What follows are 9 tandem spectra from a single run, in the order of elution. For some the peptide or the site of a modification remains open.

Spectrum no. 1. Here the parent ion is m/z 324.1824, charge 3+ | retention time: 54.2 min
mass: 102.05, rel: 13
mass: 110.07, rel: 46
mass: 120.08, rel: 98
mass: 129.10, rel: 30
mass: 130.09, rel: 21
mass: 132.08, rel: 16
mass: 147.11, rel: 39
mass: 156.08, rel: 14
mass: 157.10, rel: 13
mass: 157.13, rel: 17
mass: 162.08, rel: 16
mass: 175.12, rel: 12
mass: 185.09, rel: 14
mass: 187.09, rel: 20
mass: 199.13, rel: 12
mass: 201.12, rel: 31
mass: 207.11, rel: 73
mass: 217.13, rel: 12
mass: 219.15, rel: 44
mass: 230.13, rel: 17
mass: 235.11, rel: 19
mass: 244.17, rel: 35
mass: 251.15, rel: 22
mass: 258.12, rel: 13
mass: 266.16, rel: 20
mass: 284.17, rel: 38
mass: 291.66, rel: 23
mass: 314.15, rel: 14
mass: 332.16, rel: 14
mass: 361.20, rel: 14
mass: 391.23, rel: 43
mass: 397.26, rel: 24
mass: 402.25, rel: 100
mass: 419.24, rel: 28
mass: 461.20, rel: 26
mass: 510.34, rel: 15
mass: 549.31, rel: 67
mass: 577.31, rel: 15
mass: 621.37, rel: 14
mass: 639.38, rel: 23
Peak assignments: y1 (147.11); y2 (284.17); y3 (397.26); y3++ (199.13); y4 (510.34); y5 (639.38); b2 (185.09); b3 (332.16); b4 (461.20); y1-H2O (129.10); y1-NH3 (130.09); y2-H2O (266.16); y5-H2O (621.37); b3-H2O (314.15); a2 (157.10); imm(E) (102.05); imm(H) (110.07); imm(F) (120.08)
Candidate peptides: {"PSFELLHK": 0.99}
Calculated mass: 969.5284 Da | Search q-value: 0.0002 | Precursor neutral mass: 969.525 Da

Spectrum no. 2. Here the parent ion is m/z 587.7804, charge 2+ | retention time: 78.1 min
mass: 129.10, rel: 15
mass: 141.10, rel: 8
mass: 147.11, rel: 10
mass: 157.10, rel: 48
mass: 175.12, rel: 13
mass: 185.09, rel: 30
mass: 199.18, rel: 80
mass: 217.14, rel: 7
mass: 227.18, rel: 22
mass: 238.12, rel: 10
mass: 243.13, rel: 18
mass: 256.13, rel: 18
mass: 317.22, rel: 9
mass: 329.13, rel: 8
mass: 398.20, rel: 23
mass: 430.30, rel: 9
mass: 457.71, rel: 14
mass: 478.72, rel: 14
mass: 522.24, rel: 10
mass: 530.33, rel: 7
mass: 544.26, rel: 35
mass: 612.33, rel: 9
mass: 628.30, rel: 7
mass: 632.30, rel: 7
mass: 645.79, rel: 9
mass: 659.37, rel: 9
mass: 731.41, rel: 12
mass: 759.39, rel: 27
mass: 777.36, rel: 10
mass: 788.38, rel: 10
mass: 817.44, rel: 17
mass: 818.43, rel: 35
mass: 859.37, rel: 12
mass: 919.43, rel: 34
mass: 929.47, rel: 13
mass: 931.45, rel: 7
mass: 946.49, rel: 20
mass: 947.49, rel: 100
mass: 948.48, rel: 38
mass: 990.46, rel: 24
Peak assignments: y3 (398.20); y5 (612.33); y6 (759.39); y7 (919.43); y8 (990.46); y9++ (544.26); b2 (185.09); b3 (256.13); b7 (777.36); b8++ (457.71); b9++ (522.24); y2-H2O (243.13); b3-H2O (238.12); a2 (157.10); internal PAC(+57.02) (329.13)
Candidate peptides: {"SPAC(+57.02)FTLHEL": 0.99}
Calculated mass: 1173.5488 Da | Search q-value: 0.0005 | Precursor neutral mass: 1173.546 Da

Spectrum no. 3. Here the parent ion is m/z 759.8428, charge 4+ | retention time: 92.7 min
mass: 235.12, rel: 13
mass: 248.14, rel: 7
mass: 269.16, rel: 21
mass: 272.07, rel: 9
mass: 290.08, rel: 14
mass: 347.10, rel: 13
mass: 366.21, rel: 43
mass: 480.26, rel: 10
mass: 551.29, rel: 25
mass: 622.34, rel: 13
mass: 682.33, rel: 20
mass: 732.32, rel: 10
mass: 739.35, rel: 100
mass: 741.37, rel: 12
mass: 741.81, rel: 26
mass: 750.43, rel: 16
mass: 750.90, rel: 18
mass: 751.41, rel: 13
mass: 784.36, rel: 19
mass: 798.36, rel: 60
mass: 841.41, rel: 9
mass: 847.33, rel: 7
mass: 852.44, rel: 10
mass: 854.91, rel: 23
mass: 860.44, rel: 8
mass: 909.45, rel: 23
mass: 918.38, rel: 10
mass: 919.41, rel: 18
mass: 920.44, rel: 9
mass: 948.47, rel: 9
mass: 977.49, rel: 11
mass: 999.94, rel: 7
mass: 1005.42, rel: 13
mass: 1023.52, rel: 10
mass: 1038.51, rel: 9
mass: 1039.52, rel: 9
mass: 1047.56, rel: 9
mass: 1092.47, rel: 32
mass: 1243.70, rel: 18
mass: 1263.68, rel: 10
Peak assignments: y2 (269.16); y3 (366.21); y4 (480.26); y5 (551.29); y6 (682.33); y7 (739.35); y8 (852.44); y9 (909.45); y10 (1038.51); b6 (732.32); b7 (847.33); b8 (918.38); b13++ (741.81); b14++ (798.36); b15++ (854.91); b16++ (919.41); b19++ (1092.47); internal PH (235.12); internal EC(+57.02)-H2O (272.07); internal EC(+57.02) (290.08); internal C(+57.02)EG (347.10); y10 M+1 (1039.52)
Candidate peptides: {"KSEEEEDASKDAYIIEC(+57.02)EGIGMANPHL selected as M+1": 0.99}
Calculated mass: 3034.3536 Da | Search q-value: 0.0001 | Precursor neutral mass: 3035.342 Da (M+1 peak)

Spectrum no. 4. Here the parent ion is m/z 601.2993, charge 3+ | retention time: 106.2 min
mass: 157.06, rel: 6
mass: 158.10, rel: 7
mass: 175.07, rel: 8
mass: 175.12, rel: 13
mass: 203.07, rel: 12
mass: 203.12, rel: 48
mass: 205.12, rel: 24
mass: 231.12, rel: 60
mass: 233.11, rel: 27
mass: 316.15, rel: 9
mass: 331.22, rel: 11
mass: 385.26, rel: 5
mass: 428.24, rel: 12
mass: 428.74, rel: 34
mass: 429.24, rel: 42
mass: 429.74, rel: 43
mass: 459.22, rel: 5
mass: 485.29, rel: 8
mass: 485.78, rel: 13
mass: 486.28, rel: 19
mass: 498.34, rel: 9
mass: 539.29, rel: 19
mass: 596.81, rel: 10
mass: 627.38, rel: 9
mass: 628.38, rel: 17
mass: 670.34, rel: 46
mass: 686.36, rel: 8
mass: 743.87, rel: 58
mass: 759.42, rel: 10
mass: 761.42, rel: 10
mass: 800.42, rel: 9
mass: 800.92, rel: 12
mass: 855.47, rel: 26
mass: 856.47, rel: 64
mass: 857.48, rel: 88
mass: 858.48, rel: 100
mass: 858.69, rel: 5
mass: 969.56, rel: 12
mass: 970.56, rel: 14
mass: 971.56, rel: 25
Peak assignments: y1 (175.12); y2 (331.22); y9++ (539.29); y10++ (596.81); y11++ (670.34); y12++ (743.87); y13++ (800.42); b2 (203.07); b3 (316.15); y3-H2O (428.24); y6-NH3 (686.36); a2 (175.07); y13++ M+1 (800.92)
Candidate peptides: {"SDIFFDNFIISGDRR": 0.99}
Calculated mass: 1800.8795 Da | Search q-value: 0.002 | Precursor neutral mass: 1800.876 Da

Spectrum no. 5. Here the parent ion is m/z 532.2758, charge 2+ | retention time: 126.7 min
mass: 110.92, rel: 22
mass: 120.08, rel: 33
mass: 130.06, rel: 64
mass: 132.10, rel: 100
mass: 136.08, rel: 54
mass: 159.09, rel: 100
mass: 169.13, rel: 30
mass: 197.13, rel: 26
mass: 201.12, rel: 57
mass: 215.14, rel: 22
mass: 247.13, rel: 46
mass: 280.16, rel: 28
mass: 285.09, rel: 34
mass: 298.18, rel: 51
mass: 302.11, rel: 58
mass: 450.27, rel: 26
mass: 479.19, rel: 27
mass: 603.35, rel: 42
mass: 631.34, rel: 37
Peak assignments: y1 (132.10); y2 (247.13); b2 (197.13); b3 (298.18); b6 (631.34); b3-H2O (280.16); b5-H2O (450.27); a2 (169.13); a6 (603.35); internal VT (201.12); internal TL (215.14); internal WD (302.11); imm(Y) (136.08); imm(W) (159.09)
Candidate peptides: {"PVTLGYWDI": 0.99}
Calculated mass: 1062.5386 Da | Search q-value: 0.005 | Precursor neutral mass: 1062.537 Da

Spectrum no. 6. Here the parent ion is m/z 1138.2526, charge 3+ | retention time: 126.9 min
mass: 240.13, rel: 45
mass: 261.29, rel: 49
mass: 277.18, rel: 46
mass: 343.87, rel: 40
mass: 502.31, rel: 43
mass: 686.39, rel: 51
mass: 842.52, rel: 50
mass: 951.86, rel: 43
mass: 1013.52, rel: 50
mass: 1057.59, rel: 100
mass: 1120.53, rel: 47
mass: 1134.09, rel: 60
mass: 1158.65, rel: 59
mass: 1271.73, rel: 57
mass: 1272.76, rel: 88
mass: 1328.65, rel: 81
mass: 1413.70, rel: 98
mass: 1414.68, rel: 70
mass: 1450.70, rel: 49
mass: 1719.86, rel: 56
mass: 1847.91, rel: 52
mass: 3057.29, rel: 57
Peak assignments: y7 (842.52); y10 (1057.59); y11 (1158.65); y12 (1271.73); b7 (686.39)
Candidate peptides: {"FLGAPSLPVYTVDC(+57.02)SSSGTSILTGSAIQVQNIK selected as M+2": 0.60}
Precursor neutral mass: 3411.736 Da (M+2 peak)

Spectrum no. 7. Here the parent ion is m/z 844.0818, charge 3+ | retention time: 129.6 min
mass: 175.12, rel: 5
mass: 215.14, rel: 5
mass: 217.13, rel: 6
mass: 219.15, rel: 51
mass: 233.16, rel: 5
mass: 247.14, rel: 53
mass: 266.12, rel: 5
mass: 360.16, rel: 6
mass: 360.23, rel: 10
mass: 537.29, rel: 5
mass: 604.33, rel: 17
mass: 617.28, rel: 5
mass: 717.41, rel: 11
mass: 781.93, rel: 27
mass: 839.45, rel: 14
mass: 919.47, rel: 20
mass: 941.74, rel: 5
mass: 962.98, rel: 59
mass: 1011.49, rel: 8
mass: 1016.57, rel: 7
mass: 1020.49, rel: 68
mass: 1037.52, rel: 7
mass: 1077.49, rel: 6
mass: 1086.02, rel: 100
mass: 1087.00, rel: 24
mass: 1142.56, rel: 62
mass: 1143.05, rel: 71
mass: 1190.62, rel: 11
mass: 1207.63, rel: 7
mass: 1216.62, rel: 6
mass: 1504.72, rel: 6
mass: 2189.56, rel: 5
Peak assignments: y10 (1207.63); y10++ (604.33); y12++ (717.41); y13++ (781.93); y14++ (839.45); y15++ (919.47); y16++ (962.98); y17++ (1020.49); y18++ (1086.02); y19++ (1142.56); b2 (247.14); b3 (360.23); y10-NH3 (1190.62); y17-H2O++ (1011.49); y18-NH3++ (1077.49); a2 (219.15); internal IMD (360.16)
Candidate peptides: {"VFIMDSC(+57.02)DELIPEYLNFIRGV": 0.90}
Calculated mass: 2529.2284 Da | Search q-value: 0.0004 | Precursor neutral mass: 2529.224 Da

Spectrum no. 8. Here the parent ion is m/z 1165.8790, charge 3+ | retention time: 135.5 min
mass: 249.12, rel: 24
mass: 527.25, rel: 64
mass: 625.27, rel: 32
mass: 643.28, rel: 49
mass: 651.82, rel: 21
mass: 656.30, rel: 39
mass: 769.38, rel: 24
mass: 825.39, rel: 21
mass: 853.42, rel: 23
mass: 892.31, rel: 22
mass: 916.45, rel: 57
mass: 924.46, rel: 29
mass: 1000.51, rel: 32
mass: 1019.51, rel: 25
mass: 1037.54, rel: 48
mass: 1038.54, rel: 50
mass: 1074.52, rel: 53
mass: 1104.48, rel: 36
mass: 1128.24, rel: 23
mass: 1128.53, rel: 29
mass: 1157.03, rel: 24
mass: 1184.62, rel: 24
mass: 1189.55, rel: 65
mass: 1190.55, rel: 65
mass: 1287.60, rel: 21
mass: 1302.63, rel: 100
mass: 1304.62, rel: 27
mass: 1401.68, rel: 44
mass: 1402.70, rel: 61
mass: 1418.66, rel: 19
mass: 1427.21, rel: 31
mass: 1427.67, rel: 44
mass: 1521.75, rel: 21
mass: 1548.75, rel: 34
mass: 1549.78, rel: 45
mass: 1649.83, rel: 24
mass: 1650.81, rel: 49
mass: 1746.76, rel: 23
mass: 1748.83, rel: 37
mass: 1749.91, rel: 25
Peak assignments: y5 (527.25); y6 (656.30); y7 (769.38); y8 (916.45); y10 (1074.52); y11 (1189.55); y12 (1302.63); y12++ (651.82); y13 (1401.68); y14 (1548.75); y15 (1649.83); b7 (643.28); b9 (853.42); b10 (924.46); b11 (1037.54); b12 (1184.62); b17 (1746.76); b7-H2O (625.27); internal TF (249.12); b11 M+1 (1038.54); y11 M+1 (1190.55)
Candidate peptides: {"VGPGC(+57.02)ATPLALFC(+57.02)DDGDVTFVLDSAFLEGGHEK selected as M+1": 0.99}
Calculated mass: 3493.6170 Da | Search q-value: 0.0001 | Precursor neutral mass: 3494.615 Da (M+1 peak)

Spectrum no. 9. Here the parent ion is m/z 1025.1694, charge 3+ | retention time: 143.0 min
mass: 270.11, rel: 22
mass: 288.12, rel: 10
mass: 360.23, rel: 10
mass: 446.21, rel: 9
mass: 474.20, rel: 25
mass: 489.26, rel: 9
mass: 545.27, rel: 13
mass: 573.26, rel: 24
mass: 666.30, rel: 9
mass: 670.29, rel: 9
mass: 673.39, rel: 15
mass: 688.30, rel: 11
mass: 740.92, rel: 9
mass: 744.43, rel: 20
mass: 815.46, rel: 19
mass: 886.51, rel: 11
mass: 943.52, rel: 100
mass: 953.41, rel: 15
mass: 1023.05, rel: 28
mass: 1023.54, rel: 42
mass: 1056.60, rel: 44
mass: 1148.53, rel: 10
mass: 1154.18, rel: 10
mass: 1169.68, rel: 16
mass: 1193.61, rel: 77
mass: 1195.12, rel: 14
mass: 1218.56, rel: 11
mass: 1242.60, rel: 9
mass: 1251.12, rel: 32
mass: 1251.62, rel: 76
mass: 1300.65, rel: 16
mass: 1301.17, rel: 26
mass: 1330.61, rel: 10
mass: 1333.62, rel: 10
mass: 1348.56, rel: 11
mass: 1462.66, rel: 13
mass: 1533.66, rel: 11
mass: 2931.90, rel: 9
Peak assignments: y4 (360.23); y5 (489.26); y7 (673.39); y8 (744.43); y9 (815.46); y10 (886.51); y11 (943.52); y12 (1056.60); y13 (1169.68); y21++ (1023.05); y24++ (1193.61); y25++ (1251.12); y26++ (1300.65); b3 (288.12); b4 (474.20); b5 (573.26); b6 (688.30); y25-NH3++ (1242.60); b3-H2O (270.11); b6-H2O (670.29); y25++ M+1 (1251.62)
Candidate peptides: {"GTEWVDPEDPTVIAENELLGAAAAIEAAAK + a sodium ion in place of a proton (+21.982 Da) (site open)": 0.40}
Precursor neutral mass: 3072.486 Da

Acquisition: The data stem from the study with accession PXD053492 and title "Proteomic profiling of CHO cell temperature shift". Origin (species): Cricetulus griseus. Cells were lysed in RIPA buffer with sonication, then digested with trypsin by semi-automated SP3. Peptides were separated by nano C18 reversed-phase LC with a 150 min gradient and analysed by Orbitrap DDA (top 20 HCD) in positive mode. Sample details: strain: CHO-K1 (monoclonal antibody producing); material: cells; medium: SFM-II; treatment: 37 °C (no shift). The enzyme used for digestion was trypsin. Acquired on Orbitrap Eclipse with HCD.